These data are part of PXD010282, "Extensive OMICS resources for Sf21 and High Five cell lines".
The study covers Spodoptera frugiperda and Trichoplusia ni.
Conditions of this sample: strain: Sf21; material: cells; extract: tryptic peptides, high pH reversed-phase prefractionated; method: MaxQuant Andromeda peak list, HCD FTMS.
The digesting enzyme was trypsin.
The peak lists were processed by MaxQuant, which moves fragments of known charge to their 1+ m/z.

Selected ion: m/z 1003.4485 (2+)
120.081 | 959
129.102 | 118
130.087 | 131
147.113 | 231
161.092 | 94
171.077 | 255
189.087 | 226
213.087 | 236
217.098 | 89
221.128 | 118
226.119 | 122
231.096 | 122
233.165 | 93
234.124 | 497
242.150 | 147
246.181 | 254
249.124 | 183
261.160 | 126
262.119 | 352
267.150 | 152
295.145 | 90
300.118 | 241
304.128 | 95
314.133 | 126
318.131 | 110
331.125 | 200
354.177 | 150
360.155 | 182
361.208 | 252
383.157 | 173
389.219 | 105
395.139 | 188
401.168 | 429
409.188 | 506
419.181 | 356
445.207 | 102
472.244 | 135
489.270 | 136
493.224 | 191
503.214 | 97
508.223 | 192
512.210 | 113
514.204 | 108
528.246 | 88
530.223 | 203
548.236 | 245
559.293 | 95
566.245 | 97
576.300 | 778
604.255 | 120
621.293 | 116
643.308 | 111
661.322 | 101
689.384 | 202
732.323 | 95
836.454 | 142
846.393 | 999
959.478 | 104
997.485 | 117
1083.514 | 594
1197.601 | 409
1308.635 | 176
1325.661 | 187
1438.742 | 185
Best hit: NFFFGDGDFLPQQC(cam)WK
Chance of being right: 90%
Lower-ranked matches: none
PTMs: carbamidomethylation on C14; Formula: C95H124N22O25S; Error: -0.2 ppm; Explained intensity: 31%; Backbone bonds with an ion: 6 of 15; Neutral mass: 2004.882 Da; Residues the ladder does not order: N1-F2, F4-F9, P11-Q13, C14-W15
Assigned peaks: 147.113 = y1+; 493.224 = y3+; 846.393 = y6+; 959.478 = y7+; 262.119 = b2+; 409.188 = b3+; 129.102 = y1-H2O+; 130.087 = y1-NH3+; 604.255 = y4-NH3+; 234.124 = a2+; 354.177 = internal-PQQ; 120.081 = F immonium